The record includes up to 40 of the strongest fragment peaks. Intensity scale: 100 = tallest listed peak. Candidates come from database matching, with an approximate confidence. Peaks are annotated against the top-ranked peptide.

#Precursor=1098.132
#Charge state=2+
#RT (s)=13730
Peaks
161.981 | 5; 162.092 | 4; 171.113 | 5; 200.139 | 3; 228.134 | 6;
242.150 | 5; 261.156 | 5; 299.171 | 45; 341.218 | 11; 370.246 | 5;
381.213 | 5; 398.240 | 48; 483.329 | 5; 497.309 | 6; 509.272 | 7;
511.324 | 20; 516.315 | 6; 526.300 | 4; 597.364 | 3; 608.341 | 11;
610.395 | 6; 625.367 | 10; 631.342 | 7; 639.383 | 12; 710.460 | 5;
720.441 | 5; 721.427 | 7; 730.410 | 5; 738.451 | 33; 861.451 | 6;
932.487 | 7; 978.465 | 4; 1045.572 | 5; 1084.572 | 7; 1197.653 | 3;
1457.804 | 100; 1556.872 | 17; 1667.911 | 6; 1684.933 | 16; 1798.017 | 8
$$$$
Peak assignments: y3 +GGK = 261.156, y6 +AAI = 516.315, y7 +D = 631.342, y8 +V = 730.410, y9 +M = 861.451, y10 +A = 932.487, y11 +L = 1045.572, y15 = 1457.804, y16 +V = 1556.872, y17 +Q = 1684.933, y18 +I = 1798.017, b2 +GI = 171.113, b3 +Q = 299.171, b4 +V = 398.240, b5 +I = 511.324, b6 +Q = 639.383, b7 +V = 738.451, y17-17 = 1667.911, b4-17 = 381.213, b7-18 = 720.441, b7-17 = 721.427, a4 = 370.246, a5 = 483.329, a7 = 710.460, int. QV-28 = 200.139, int. QV = 228.134, int. IQ = 242.150, int. IQV = 341.218, int. PTTLLA = 597.364
Leading candidate: GIQVIQVPTTLLAMVDAAIGGK, almost certain
PTMs: none
Elemental formula: C98H171N25O29S
Calculated monoisotopic mass: 2194.2395 Da
Share of listed intensity explained: 86%
Cleavages seen: 13 of 21
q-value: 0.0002
Neutral mass: 2194.249 Da

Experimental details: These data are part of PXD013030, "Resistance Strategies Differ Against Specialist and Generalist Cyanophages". Experimental condition: organism: Synechococcus; treatment: cyanophage infection. The digestion used trypsin. Mass spectrometer Q Exactive, fragmentation HCD.